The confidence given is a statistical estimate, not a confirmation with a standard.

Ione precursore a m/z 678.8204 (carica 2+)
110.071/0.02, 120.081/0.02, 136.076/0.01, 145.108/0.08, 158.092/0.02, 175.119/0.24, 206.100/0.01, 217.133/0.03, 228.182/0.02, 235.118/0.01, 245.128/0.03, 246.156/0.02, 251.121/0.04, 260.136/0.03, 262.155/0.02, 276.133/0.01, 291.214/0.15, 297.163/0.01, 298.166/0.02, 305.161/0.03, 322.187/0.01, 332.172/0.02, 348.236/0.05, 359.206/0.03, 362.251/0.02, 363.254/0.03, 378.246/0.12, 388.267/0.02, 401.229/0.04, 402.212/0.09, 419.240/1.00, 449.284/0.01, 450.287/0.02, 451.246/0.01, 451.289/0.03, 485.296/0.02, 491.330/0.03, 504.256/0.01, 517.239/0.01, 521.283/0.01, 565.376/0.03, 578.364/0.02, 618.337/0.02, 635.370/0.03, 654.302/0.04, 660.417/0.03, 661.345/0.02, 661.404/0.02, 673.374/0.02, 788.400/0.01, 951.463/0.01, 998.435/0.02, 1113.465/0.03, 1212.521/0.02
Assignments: 175.119: y1, 654.302: y5, 998.435: y8, 1113.465: y9, 359.206: b2, 158.092: y1-NH3, 136.076: immonium Y, 145.108: intact tag
Possible identities: {"(itraq4)-VDTQDQGMYR": "90%"}
Chemical formula: C53[13C]3H89N16[15N]O20S; Mass error: +0.1 ppm; Matched intensity: 17%; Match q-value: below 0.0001; From protein: Brefeldin A-inhibited guanine nucleotide-exchange protein 1 (Arfgef1, G3X9K3); Location: 1660-1669; Residues whose order the peaks leave open: T3-D5, Q6-Y9

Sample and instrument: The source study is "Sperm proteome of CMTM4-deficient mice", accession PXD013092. Material from Mus musculus was analysed. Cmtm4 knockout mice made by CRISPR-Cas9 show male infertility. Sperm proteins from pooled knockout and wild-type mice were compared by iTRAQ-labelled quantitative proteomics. Sample conditions: material: sperm; itraq mix: Cmtm4 knockout and wild type. Digest: trypsin. Measurements were performed with Q Exactive as the instrument.